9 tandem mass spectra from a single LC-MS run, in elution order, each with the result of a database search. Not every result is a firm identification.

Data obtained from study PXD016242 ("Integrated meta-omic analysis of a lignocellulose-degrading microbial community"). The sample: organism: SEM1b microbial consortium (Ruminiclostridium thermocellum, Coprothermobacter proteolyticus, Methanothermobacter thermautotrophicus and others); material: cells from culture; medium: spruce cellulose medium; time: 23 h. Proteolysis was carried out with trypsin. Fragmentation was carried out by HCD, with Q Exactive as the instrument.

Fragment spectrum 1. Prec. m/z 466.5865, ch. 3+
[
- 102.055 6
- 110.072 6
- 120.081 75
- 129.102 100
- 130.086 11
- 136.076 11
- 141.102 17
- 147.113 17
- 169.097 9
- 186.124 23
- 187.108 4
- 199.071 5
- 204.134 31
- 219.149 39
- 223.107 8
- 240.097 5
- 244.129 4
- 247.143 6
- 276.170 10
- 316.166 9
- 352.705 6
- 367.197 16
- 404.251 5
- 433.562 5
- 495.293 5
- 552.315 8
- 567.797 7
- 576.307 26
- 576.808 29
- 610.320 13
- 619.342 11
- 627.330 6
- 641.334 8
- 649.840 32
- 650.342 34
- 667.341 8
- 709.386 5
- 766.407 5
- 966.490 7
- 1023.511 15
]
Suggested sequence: VFK[Carbamidomethyl]EQVDKYGK
Confidence: outside chance
Close rivals: VFKEQVDK[Carbamidomethyl]YGK (outside chance); VFKE[Carbamidomethyl]QVDKYGK (outside chance)
These differ only in where the modification sits.
Interpreted peaks (first sequence):
* 102.055 = Imm-E
* 120.081 = Imm-F
* 129.102 = y(1)-H2O
* 130.086 = y(1)-NH3
* 136.076 = Imm-Y
* 147.113 = y(1)
* 186.124 = y(2)-H2O
* 187.108 = y(2)-NH3
* 204.134 = y(2)
* 219.149 = a(2)
* 244.129 = int DK
* 247.143 = b(2)
* 367.197 = y(3)
* 433.562 = y(10)³⁺
* 495.293 = y(4)
* 567.797 = y(9)-NH3²⁺
* 576.307 = y(9)²⁺
* 576.808 = y(9)²⁺ M+1
* 610.320 = y(5)
* 649.840 = y(10)²⁺
* 650.342 = y(10)²⁺ M+1
* 709.386 = y(6)
* 966.490 = y(8)

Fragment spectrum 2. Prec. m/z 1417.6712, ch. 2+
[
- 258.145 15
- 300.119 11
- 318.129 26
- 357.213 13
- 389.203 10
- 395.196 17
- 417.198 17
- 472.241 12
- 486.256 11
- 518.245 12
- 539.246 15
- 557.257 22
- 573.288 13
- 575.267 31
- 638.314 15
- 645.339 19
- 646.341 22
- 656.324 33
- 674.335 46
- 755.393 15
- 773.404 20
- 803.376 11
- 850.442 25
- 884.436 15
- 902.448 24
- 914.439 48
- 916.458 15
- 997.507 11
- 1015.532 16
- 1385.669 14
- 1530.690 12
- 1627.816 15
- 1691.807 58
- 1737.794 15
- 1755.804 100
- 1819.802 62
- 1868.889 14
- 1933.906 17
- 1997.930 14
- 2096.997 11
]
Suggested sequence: TTDVTGVVELPQGTEM[Dioxidation]VMPGDHITM[Oxidation]K
Confidence: outside chance
Close rivals: TTDVTGVVELPQGTEMVM[Dioxidation]PGDHITM[Oxidation]K (outside chance)
These differ only in where the modification sits.
Interpreted peaks (first sequence):
* 258.145 = int VTG
* 300.119 = b(3)-H2O
* 318.129 = b(3)
* 357.213 = int VTGV
* 389.203 = a(4)
* 395.196 = y(3)
* 417.198 = b(4)
* 518.245 = b(5)
* 557.257 = b(6)-H2O
* 575.267 = b(6)
* 645.339 = y(5)
* 646.341 = a(7)
* 656.324 = b(7)-H2O
* 674.335 = b(7)
* 755.393 = b(8)-H2O
* 773.404 = b(8)
* 850.442 = y(8)-CH4SO
* 884.436 = b(9)-H2O
* 902.448 = b(9)
* 914.439 = y(8)
* 1015.532 = b(10)
* 1385.669 = parent-CH4SO²⁺
* 1530.690 = y(14)-CH4SO
* 1755.804 = y(16)-CH4SO
* 1819.802 = y(16)
* 1868.889 = y(17)-CH4SO
* 1997.930 = y(18)-CH4SO
* 2096.997 = y(19)-CH4SO

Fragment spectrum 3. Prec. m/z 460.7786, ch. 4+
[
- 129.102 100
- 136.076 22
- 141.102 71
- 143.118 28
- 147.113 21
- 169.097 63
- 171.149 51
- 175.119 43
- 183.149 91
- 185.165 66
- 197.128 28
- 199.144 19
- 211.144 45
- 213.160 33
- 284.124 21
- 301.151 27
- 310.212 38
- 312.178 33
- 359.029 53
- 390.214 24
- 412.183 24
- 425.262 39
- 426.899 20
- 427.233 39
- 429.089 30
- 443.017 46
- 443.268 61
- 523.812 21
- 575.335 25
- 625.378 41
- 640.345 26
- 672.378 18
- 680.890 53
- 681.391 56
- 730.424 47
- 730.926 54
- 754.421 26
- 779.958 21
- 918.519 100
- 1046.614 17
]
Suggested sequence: APIVVNSIKPFVK[Carbamidomethyl]GWK
Confidence: favoured
Interpreted peaks:
* 129.102 = y(1)-H2O
* 141.102 = a(2)
* 147.113 = y(1)
* 169.097 = b(2)
* 301.151 = int VNS
* 310.212 = int PIV
* 390.214 = y(3)
* 443.017 = y(15)⁴⁺
* 443.268 = y(15)⁴⁺ M+1
* 523.812 = y(8)²⁺
* 575.335 = y(4)
* 672.378 = y(11)-NH3²⁺
* 680.890 = y(11)²⁺
* 681.391 = b(7)
* 730.424 = y(12)²⁺
* 730.926 = y(12)²⁺ M+1
* 779.958 = y(13)²⁺
* 918.519 = y(7)
* 1046.614 = y(8)

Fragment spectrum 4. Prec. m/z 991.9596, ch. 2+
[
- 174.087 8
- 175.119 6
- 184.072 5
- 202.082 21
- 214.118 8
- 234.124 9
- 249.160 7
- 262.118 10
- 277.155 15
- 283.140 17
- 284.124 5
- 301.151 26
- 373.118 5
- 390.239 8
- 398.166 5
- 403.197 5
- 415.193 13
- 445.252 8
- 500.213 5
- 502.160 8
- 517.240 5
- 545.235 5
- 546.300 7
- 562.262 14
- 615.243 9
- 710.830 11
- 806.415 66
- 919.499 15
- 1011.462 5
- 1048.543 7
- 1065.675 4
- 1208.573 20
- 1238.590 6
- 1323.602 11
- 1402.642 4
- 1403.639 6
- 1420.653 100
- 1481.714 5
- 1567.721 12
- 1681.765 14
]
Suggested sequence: NSVNFPN[Deamidated]C[Carbamidomethyl]ELPYTGNVR selected as M+1
Confidence: probable
Share of listed intensity explained: 89%; Backbone bonds with an ion: 12 of 16
Interpreted peaks:
* 174.087 = a(2)
* 175.119 = y(1)
* 184.072 = b(2)-H2O
* 202.082 = b(2)
* 214.118 = int VN
* 234.124 = int NF-CO
* 262.118 = int NF
* 283.140 = b(3)-H2O
* 284.124 = b(3)-NH3
* 301.151 = b(3)
* 373.118 = int PN[Deamidated]C[Carbamidomethyl]
* 398.166 = b(4)-NH3
* 415.193 = b(4)
* 445.252 = y(4)
* 500.213 = int C[Carbamidomethyl]ELP
* 502.160 = int PN[Deamidated]C[Carbamidomethyl]E
* 545.235 = b(5)-NH3
* 546.300 = y(5)
* 562.262 = b(5)
* 615.243 = int PN[Deamidated]C[Carbamidomethyl]EL
* 710.830 = y(12)²⁺
* 806.415 = y(7)
* 919.499 = y(8)
* 1048.543 = y(9)
* 1208.573 = y(10)
* 1323.602 = y(11)
* 1402.642 = y(12)-H2O
* 1403.639 = y(12)-H2O M+1
* 1420.653 = y(12)
* 1567.721 = y(13)
* 1681.765 = y(14)

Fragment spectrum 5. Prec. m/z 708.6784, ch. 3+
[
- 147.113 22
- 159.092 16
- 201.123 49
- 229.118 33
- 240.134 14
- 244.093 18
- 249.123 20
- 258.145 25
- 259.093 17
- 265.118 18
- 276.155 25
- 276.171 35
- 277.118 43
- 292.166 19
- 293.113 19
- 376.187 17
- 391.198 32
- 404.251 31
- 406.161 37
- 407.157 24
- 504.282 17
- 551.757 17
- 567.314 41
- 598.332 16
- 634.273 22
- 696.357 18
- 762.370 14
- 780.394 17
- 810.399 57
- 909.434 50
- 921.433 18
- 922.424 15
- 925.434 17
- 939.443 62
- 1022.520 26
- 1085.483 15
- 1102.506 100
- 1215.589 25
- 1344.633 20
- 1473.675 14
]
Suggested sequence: FKDIFQ[Deamidated]EIYENEYKEK
Confidence: secure
Share of listed intensity explained: 91%; Backbone bonds with an ion: 14 of 15; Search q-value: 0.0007
Interpreted peaks:
* 147.113 = y(1)
* 201.123 = int DI-CO
* 229.118 = int DI
* 244.093 = int EN
* 249.123 = int FQ[Deamidated]-CO
* 258.145 = y(2)-H2O
* 259.093 = int Q[Deamidated]E
* 265.118 = int YE-CO
* 276.155 = y(2)
* 276.171 = b(2)
* 277.118 = int FQ[Deamidated]
* 292.166 = int YK
* 293.113 = int YE
* 376.187 = int DIF
* 391.198 = b(3)
* 404.251 = y(3)
* 406.161 = int FQ[Deamidated]E
* 407.157 = int YEN
* 504.282 = b(4)
* 551.757 = y(8)²⁺
* 567.314 = y(4)
* 696.357 = y(5)
* 780.394 = b(6)
* 810.399 = y(6)
* 909.434 = b(7)
* 921.433 = y(7)-H2O
* 922.424 = y(7)-NH3
* 939.443 = y(7)
* 1022.520 = b(8)
* 1085.483 = y(8)-NH3
* 1102.506 = y(8)
* 1215.589 = y(9)
* 1344.633 = y(10)
* 1473.675 = y(11)

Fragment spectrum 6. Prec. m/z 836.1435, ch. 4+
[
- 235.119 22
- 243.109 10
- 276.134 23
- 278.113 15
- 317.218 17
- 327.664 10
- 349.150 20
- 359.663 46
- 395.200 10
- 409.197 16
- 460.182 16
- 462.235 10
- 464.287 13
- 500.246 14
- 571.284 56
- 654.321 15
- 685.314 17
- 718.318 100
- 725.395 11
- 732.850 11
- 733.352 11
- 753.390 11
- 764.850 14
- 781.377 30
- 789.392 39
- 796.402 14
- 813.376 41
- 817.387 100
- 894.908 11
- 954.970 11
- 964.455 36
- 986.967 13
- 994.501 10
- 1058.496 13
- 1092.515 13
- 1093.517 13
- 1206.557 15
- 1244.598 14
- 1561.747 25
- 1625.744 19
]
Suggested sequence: DRDIAM[Oxidation]VFQNYALYPHMSVFDNM[Dioxidation]AFGLK
Confidence: outside chance
Close rivals: DRDIAM[Oxidation]VFQNYALYPHM[Dioxidation]SVFDNMAFGLK (outside chance)
These differ only in where the modification sits.
Interpreted peaks (first sequence):
* 235.119 = int PH
* 243.109 = int QN
* 276.134 = int FQ
* 278.113 = int NY
* 317.218 = y(3)
* 349.150 = int NYA
* 359.663 = b(6)²⁺
* 409.197 = b(7)²⁺
* 462.235 = int NYAL
* 464.287 = y(4)
* 500.246 = b(4)
* 571.284 = b(5)
* 654.321 = b(6)-CH4SO
* 685.314 = b(11)²⁺
* 718.318 = b(6)
* 753.390 = b(7)-CH4SO
* 764.850 = y(13)²⁺
* 789.392 = a(7)
* 813.376 = y(14)²⁺
* 817.387 = b(7)
* 894.908 = y(15)²⁺
* 964.455 = b(8)
* 986.967 = y(17)²⁺
* 1092.515 = b(9)
* 1093.517 = b(9) M+1
* 1206.557 = b(10)
* 1625.744 = y(14)

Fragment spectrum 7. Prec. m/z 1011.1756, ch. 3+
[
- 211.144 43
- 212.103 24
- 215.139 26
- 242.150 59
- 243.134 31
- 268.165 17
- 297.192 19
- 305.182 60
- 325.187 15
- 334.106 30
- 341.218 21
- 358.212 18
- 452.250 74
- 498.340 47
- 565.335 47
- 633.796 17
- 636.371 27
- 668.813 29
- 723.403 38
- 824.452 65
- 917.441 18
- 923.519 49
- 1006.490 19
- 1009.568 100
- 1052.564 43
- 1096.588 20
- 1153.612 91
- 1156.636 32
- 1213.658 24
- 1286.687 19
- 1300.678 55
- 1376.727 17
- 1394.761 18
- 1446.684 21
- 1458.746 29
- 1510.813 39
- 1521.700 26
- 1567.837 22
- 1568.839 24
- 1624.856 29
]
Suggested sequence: no confident match

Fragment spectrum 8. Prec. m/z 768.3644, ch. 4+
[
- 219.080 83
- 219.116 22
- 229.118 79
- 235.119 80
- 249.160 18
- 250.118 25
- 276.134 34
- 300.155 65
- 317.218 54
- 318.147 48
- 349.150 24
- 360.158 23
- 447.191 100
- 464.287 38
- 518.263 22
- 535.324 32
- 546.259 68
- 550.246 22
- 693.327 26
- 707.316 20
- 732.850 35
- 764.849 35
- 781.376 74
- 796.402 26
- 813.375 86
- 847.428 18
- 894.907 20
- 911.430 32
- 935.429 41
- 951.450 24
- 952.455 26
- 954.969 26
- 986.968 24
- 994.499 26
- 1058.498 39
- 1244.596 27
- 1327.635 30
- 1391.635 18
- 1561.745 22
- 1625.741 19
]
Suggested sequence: DIAM[Oxidation]VFQNYALYPHMSVFDNM[Dioxidation]AFGLK
Confidence: favoured
Close rivals: DIAM[Oxidation]VFQNYALYPHM[Dioxidation]SVFDNMAFGLK (outside chance)
These differ only in where the modification sits.
Interpreted peaks (first sequence):
* 219.080 = int AM[Oxidation]
* 229.118 = b(2)
* 235.119 = int PH
* 276.134 = int FQ
* 300.155 = b(3)
* 317.218 = y(3)
* 318.147 = int AM[Oxidation]V
* 349.150 = int NYA
* 447.191 = b(4)
* 464.287 = y(4)
* 518.263 = a(5)
* 535.324 = y(5)
* 546.259 = b(5)
* 693.327 = b(6)
* 764.849 = y(13)²⁺
* 813.375 = y(14)²⁺
* 894.907 = y(15)²⁺
* 935.429 = b(8)
* 951.450 = y(16)²⁺
* 986.968 = y(17)²⁺
* 1391.635 = y(12)
* 1625.741 = y(14)

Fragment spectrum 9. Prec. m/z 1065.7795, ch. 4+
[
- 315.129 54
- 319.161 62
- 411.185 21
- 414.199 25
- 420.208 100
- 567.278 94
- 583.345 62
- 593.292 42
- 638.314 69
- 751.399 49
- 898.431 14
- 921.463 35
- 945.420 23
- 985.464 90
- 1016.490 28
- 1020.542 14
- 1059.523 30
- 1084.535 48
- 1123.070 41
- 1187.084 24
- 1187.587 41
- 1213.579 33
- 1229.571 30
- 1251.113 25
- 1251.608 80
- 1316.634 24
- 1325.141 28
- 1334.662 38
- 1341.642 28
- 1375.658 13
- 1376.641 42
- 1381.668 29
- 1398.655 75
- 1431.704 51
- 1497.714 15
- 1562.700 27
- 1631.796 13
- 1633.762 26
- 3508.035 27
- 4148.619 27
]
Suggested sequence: QAVQ[Deamidated]SIMEDKVFGEAGNKVVIEEFLVGQEVSM[Oxidation]LAFTDGK
Confidence: uncertain
Close rivals: Q[Deamidated]AVQSIMEDKVFGEAGNKVVIEEFLVGQEVSM[Oxidation]LAFTDGK (outside chance)
These differ only in where the modification sits.
Interpreted peaks (first sequence):
* 315.129 = int GQE
* 319.161 = y(3)
* 411.185 = b(4)-NH3
* 414.199 = int VGQE
* 420.208 = y(4)
* 567.278 = y(5)
* 638.314 = y(6)
* 751.399 = y(7)
* 898.431 = y(8)
* 921.463 = y(9)-CH4SO
* 985.464 = y(9)
* 1059.523 = b(29)³⁺
* 1084.535 = y(10)
* 1123.070 = b(21)²⁺
* 1187.587 = b(22)²⁺
* 1213.579 = y(11)
* 1316.634 = b(24)-H2O²⁺
* 1334.662 = y(13)-CH4SO
* 1341.642 = y(12)
* 1398.655 = y(13)
* 1497.714 = y(14)